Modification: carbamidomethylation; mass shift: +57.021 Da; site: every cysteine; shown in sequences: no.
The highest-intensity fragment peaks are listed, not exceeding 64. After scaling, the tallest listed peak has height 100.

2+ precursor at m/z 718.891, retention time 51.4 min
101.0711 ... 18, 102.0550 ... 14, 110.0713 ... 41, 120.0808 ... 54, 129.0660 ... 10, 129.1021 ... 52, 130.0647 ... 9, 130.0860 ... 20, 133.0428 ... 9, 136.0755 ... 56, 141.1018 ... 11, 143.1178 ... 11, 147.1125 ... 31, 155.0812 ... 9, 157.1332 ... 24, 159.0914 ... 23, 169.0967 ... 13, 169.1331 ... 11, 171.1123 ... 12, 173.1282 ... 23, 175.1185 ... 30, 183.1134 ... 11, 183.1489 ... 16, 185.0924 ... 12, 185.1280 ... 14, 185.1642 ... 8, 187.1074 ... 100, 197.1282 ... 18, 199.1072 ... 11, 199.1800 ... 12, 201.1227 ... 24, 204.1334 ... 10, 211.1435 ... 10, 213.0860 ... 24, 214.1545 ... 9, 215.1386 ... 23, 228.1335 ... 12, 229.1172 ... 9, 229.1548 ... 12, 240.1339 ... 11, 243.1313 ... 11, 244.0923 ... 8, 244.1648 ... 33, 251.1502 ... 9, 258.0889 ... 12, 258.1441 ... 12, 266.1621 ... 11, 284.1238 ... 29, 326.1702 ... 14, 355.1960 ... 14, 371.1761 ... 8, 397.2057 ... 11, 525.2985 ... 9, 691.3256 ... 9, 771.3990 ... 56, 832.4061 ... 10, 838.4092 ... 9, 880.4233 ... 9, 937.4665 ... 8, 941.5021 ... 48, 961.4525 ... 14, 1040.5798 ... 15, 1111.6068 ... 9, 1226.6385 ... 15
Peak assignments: 147.1125 y1 +K | 397.2057 y3 +SY | 1111.6068 y10 | 213.0860 b2 +DP | 326.1702 b3 +I | 771.3990 b7 | 941.5021 b9 +LG | 1040.5798 b10 +V | 129.1021 y1-H2O | 130.0860 y1-NH3 | 185.0924 a2 | 136.0755 immonium Y
Interpretation: DPIK(me)AMTLGVSYK - long shot, 25% / none of these - likely, 75%
Measured neutral mass: 1435.767 Da

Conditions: The sample under study is from Homo sapiens. The sample: material: saliva. Protein cleavage by trypsin. Recorded with HCD fragmentation (instrument: Q Exactive).